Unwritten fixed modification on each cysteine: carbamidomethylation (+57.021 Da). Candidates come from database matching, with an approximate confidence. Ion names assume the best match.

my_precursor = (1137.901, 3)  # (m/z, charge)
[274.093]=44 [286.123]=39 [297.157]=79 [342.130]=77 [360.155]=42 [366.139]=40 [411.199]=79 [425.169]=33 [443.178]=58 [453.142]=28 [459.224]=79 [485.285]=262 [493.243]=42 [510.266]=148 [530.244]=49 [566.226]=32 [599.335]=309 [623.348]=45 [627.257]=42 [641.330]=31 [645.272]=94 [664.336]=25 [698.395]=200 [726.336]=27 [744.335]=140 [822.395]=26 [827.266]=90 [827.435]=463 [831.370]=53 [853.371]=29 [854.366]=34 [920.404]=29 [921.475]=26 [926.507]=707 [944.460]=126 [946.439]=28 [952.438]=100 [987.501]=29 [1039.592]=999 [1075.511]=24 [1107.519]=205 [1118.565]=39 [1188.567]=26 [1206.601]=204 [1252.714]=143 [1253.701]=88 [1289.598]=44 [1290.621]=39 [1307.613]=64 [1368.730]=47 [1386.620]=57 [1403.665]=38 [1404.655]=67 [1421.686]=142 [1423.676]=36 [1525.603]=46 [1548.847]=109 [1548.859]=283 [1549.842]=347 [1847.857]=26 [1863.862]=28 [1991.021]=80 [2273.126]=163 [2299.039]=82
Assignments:
  485.285 y5
  599.335 y6 +N
  698.395 y7 +V
  827.435 y8 +E
  926.507 y9 +V
  1039.592 y10 +I
  1252.714 y12 +NV
  1548.847 y15 +PAQ
  1991.021 y19
  286.123 b3 +PGM
  530.244 b5 +PF
  645.272 b6 +D
  744.335 b7 +V
  831.370 b8 +S
  944.460 b9 +I
  1107.519 b10 +Y
  1206.601 b11 +V
  1307.613 b12 +T
  1421.686 b13 +N
  1863.862 b17
  987.501 y19-NH3^2+
  627.257 b6-H2O
  726.336 b7-H2O
  1188.567 b11-H2O
  1403.665 b13-H2O
  1404.655 b13-NH3
  297.157 int(PAQ)
  342.130 int(PDE)
  360.155 int(PFD)
  411.199 int(PAQN)
  443.178 int(PDET)
  459.224 int(PFDV)
  510.266 int(PAQNV)
  623.348 int(PAQNVI)
Ranked matches:
* PGMPFDVSIYVTNPDETPAQNVIVEVNPGGVR [0.99]
PTMs: none
Monoisotopic mass: 3410.6817 Da
Bond coverage: 18 of 31
From protein: Complement C3a.1 precursor (c3a.1, A0A8M1P7C1)
Residues: 361-392
Neutral mass: 3410.681 Da
Residues the ladder does not order: P1-M3, P4-F5, P14-T17, P18-Q20, N21-V22, P28-R32

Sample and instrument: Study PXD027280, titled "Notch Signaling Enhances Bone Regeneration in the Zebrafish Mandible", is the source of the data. This sample is of Danio rerio origin. The study asks how Notch signaling affects bone regeneration after mandibular injury in zebrafish, using pharmacological Notch inhibition and conditional transgenic Notch stimulation. Proteomics of the regenerating mandible tissue was used to examine how Notch shapes the metabolic landscape of the callus. Experimental condition: material: regenerating mandible tissue. Proteins were cut into peptides with trypsin. The measurements were made on Q Exactive HF. Where isotope peaks gave a fragment's charge, it was converted to its singly charged m/z.